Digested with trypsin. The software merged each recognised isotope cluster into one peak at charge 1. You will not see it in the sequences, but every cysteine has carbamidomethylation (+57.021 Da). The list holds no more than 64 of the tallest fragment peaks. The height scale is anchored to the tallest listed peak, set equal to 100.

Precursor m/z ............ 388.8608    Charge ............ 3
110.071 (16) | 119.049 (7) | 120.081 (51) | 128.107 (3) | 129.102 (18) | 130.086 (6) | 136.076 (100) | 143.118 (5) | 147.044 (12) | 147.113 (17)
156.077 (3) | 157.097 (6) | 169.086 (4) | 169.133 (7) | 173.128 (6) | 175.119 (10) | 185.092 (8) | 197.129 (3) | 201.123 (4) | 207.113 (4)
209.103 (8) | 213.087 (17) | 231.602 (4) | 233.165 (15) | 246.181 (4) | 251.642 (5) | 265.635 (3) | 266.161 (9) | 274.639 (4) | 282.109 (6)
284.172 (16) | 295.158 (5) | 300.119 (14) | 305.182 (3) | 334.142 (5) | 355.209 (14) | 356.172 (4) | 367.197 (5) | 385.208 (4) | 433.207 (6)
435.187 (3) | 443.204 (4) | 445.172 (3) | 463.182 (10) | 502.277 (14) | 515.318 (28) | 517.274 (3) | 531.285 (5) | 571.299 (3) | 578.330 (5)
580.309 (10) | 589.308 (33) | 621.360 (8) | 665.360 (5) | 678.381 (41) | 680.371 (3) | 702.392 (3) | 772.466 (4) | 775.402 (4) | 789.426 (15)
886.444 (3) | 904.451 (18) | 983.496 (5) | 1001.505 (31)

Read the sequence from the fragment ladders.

Precursor m/z 388.8608 at 3+ works out to 1163.561 Da neutral mass.

y series, C-terminal residue first, counted from water plus a proton (19.018):
y1 147.113: +128.095 = K
y2 284.172: +137.059 = H
y3 355.209: +71.037 = A
y4 502.277: +147.068 = F
y5 589.308: +87.031 = S
y6 702.392: +113.084 = L/I
y7 789.426: +87.034 = S
y8 904.451: +115.025 = D
y9 1001.505: +97.054 = P
Going from the last y ion to the whole peptide (MH+): 163.06 = Y

We match the spectrum to YPDSISFAHK, calculated mass 1163.561 Da. Telling L from I takes more than these masses.

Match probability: 99%
Fragment ions:
136.08  immonium Y
120.08  immonium F
589.31  y5
1001.51  y9
129.10  y1-H2O
904.45  y8
147.11  y1
213.09  int PD
110.07  immonium H
284.17  y2
789.43  y7
355.21  y3
502.28  y4
300.12  int PDS
463.18  b4
266.16  y2-H2O
209.10  int AH
185.09  int PD-CO
130.09  y1-NH3
173.13  int SI-CO
282.11  int PDS-H2O
295.16  y5++
983.50  y9-H2O
251.64  y4++
201.12  int SI
443.20  int SFAH
356.17  int FAH
445.17  b4-H2O
571.30  y5-H2O
702.39  y6
886.44  y8-H2O
435.19  a4